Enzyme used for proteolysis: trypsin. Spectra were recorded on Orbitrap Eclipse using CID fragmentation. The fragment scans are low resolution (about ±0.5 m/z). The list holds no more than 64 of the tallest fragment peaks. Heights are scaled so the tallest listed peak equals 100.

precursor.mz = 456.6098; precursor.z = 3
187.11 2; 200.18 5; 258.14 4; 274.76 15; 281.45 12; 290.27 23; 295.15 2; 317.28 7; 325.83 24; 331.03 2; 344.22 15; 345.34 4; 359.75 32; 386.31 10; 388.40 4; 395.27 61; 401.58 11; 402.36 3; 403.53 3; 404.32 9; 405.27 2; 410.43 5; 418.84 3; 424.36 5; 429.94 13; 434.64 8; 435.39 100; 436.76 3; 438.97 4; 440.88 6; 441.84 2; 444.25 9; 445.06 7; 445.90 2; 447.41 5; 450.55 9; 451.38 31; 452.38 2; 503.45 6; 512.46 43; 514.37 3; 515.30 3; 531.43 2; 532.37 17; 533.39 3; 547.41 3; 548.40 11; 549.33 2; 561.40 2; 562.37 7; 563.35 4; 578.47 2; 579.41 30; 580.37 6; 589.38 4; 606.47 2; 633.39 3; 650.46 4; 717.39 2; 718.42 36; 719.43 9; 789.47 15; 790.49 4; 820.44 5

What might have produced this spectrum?
(+304.21)-VQGEAQK(+304.21) [very high, 99%]

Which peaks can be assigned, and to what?
y2^2 at 290.27, y3^2 at 325.83, b4^2 at 359.75, b5-H2O^2 at 386.31, b5^2 at 395.27, b1 at 404.32, b1 isotope at 405.27, y5^2 at 418.84, y1 at 451.38, y1 isotope at 452.38, b2-H2O at 514.37, b2-NH3 at 515.30, b2 at 532.37, b2 isotope at 533.39, y2-NH3 at 562.37, y2 at 579.41, y2 isotope at 580.37, b3 at 589.38, y3-NH3 at 633.39, y3 at 650.46, b4 at 718.42, b4 isotope at 719.43, b5 at 789.47, b5 isotope at 790.49

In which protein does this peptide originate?
IQ motif and SEC7 domain-containing protein 2 (IQSEC2, Q5JU85), residues 846 to 852; the same sequence is also encoded elsewhere (other genes: 2).

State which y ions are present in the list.
y1, y2, y3 and y5.

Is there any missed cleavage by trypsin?
Missed sites: 0.

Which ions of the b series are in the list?
b1, b2, b3, b4 and b5.